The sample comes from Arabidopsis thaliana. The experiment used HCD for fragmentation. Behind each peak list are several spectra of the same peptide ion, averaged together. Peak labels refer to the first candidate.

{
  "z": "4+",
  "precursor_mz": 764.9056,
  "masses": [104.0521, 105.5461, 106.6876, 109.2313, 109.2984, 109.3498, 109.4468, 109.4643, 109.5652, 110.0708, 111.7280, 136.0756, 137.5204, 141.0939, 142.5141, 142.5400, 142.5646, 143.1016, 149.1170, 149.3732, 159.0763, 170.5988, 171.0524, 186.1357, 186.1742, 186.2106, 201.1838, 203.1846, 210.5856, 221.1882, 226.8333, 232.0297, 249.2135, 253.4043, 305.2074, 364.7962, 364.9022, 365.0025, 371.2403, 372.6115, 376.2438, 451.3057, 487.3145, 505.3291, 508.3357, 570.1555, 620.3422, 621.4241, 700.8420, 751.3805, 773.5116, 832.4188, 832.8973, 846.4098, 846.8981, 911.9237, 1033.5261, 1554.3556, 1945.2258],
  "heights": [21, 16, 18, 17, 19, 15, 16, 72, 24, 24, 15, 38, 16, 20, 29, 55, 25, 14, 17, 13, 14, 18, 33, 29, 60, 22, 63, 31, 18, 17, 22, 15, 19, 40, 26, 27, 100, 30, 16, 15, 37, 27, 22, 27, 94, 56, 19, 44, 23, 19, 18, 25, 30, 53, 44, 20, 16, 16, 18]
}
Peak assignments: 508.3357: y2, 846.4098: b13^2+, 621.4241: y3, 846.8981: b13^2+ isotope, 136.0756: imm(Y), 376.2438: b1, 451.3057: y1, 305.2074: whole tag, 110.0708: imm(H), 104.0521: imm(M), 911.9237: b14^2+, 620.3422: b10^2+
Top hit: [iTRAQ8plex]-AVVEGLGDHGC[Carbamidomethyl]EYMTGGTVVVLGK[iTRAQ8plex] [fairly high, 90%]
Formula: C119[13C]14H218N34[15N]2O41S2 | Monoisotopic mass: 3055.5932 Da | From protein: Glutamate synthase 1 [NADH], chloroplastic (GLT1, Q9LV03) | Protein positions: 1522-1545 | Order taken from the database: V2-G10, C11-Y13, T15-V21